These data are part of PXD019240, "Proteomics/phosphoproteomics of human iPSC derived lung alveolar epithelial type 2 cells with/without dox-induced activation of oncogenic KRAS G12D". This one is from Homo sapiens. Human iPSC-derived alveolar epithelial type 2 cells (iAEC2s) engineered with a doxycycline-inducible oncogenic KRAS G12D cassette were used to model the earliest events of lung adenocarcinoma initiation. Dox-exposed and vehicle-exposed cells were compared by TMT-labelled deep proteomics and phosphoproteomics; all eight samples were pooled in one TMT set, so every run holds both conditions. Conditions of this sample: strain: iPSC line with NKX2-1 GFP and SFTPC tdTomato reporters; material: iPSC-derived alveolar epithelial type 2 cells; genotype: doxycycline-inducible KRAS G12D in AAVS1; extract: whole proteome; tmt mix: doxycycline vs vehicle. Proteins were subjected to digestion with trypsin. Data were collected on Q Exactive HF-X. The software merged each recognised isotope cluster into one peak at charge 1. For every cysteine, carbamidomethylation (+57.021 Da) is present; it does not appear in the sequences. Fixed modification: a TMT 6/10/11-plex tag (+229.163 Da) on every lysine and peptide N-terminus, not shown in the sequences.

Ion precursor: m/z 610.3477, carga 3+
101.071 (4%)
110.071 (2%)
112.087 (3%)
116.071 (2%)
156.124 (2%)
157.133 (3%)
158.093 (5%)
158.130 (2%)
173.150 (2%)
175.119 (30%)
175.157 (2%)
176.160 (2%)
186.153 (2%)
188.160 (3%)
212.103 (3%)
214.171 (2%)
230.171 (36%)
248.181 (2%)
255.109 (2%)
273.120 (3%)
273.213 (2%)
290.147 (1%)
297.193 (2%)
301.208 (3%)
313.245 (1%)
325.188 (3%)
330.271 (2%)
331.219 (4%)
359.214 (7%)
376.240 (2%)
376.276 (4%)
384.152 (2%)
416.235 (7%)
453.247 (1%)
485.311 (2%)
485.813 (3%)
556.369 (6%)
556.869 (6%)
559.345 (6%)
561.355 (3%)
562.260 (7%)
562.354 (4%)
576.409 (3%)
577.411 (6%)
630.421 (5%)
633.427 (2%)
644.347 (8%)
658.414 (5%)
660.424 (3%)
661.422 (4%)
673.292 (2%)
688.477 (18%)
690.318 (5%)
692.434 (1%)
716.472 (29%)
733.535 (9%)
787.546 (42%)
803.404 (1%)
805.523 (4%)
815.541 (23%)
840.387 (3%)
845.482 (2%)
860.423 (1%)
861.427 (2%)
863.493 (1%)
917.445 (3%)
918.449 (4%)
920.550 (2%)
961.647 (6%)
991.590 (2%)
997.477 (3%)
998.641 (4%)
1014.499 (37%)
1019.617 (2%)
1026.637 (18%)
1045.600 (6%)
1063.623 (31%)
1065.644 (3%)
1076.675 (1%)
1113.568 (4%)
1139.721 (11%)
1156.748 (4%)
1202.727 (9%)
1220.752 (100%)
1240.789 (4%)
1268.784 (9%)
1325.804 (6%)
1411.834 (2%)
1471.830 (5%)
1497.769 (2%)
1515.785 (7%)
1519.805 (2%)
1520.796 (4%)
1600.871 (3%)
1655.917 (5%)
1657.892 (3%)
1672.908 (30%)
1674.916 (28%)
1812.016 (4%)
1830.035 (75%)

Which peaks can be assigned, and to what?
- 175.119: y1
- 290.147: y2
- 562.260: y5
- 690.318: y6
- 803.404: y7
- 860.423: y8
- 917.445: y9
- 1014.499: y10
- 1113.568: y11
- 359.214: b1
- 716.472: b2
- 815.541: b3
- 485.311: b5^2+
- 1026.637: b6
- 1139.721: b7
- 1411.834: b10
- 158.093: y1-NH3
- 273.120: y2-NH3
- 673.292: y6-NH3
- 997.477: y10-NH3
- 561.355: b7-H2O^2+
- 331.219: a1
- 688.477: a2
- 787.546: a3
- 998.641: a6
- 212.103: internal PGG
- 325.188: internal PGGL
- 453.247: internal PGGLQ
- 101.071: imm(Q)
- 112.087: imm(R-NH3)
- 230.171: intact tag
- 485.813: b5^2+ isotope

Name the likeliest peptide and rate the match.
#1 EKVPGGLQGSQDR: 99%

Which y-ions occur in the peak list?
y1, y2, y5, y6, y7, y8, y9, y10 and y11.